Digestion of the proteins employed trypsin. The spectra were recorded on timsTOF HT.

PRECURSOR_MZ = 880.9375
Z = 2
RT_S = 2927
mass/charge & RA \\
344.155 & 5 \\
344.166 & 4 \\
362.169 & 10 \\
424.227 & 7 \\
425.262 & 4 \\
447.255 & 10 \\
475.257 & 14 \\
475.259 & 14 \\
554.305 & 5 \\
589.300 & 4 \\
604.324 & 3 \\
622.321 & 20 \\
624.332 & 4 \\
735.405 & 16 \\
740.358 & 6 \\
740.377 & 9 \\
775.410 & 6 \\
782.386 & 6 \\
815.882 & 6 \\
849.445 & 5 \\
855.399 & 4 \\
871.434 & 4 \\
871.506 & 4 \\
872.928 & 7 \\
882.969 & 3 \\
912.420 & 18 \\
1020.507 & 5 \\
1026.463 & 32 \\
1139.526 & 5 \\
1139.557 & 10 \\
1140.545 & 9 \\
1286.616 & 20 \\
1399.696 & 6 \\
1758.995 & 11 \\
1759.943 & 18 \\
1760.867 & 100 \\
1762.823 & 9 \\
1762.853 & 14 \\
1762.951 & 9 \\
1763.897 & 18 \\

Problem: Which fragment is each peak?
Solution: y3 = 425.262; y4 = 554.305; y6 = 740.377; y7 = 855.399; y8 = 912.420; y9 = 1026.463; y10 = 1139.557; y11 = 1286.616; y12 = 1399.696; b3 = 362.169; b4 = 475.257; b5 = 622.321; b6 = 735.405; b7 = 849.445; b3-H2O = 344.155; b5-H2O = 604.324; precursor = 1760.867; internal YLF = 424.227

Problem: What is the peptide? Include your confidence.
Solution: PTYLFINGDGEEIHR (prob. 99%)

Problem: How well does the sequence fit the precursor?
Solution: Expected m/z 880.9338; deviation +4.3 ppm.

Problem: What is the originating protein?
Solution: Thioredoxin family protein (D1632_08000, A0A3M7LBY7), residues 100 to 114; it is shared, with other genes numbering 1.

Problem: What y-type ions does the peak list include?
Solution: y3, y4, y6, y7, y8, y9, y10, y11 and y12.